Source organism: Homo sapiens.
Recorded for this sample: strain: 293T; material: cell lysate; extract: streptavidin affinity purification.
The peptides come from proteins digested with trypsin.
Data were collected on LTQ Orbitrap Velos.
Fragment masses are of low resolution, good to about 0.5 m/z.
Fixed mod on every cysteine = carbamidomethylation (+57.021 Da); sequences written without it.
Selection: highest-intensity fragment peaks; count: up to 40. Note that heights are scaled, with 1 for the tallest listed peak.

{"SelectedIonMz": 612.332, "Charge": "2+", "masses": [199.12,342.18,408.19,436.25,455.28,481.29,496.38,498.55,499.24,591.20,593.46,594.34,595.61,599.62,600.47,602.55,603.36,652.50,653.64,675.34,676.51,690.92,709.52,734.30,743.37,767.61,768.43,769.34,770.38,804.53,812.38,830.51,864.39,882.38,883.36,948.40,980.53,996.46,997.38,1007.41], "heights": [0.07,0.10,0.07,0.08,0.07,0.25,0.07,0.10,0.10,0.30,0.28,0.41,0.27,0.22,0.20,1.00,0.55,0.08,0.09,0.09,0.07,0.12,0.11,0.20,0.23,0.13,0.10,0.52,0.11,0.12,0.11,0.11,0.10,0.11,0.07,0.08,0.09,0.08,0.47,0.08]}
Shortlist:
* LIDLCQPTQK(+8.01) | 0.70
Peaks accounted for:
y4 481.29
y6 769.34
y7 882.38
y8 997.38
y8^2+ 499.24
b3 342.18
b4 455.28
b6 743.37
y7-18 864.39
y8-17 980.53
a2 199.12
a7 812.38
y6 M+1 770.38
y7 M+1 883.36